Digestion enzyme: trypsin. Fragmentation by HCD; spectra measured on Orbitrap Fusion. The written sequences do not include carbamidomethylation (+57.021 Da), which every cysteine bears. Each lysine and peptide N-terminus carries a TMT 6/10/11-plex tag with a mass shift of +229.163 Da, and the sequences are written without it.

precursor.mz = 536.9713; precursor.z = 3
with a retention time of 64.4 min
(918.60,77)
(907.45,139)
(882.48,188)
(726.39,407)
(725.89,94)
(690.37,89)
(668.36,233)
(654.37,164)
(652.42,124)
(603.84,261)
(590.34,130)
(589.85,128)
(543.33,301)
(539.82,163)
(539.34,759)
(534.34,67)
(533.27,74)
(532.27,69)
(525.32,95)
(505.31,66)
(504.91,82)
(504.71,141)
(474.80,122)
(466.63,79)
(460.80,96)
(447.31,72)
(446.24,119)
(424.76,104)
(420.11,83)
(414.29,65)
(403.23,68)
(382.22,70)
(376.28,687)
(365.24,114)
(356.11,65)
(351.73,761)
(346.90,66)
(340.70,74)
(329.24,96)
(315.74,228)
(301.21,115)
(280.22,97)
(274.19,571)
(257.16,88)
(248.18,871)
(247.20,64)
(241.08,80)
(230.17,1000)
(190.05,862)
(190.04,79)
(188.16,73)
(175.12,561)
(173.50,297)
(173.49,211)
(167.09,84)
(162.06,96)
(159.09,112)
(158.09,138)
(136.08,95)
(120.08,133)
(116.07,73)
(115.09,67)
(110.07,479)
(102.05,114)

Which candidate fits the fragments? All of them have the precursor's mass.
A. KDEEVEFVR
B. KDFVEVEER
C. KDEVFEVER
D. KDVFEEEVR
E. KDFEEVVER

Option: D; peptide: KDVFEEEVR.

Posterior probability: 99%
Fragment ions:
* 175.12 = y(1)
* 274.19 = y(2)
* 403.23 = y(3)
* 532.27 = y(4)
* 907.45 = y(7)
* 351.73 = b(2)++
* 474.80 = b(4)++
* 603.84 = b(6)++
* 668.36 = b(7)++
* 158.09 = y(1)-NH3
* 257.16 = y(2)-NH3
* 102.05 = E immonium
* 120.08 = F immonium
* 230.17 = intact tag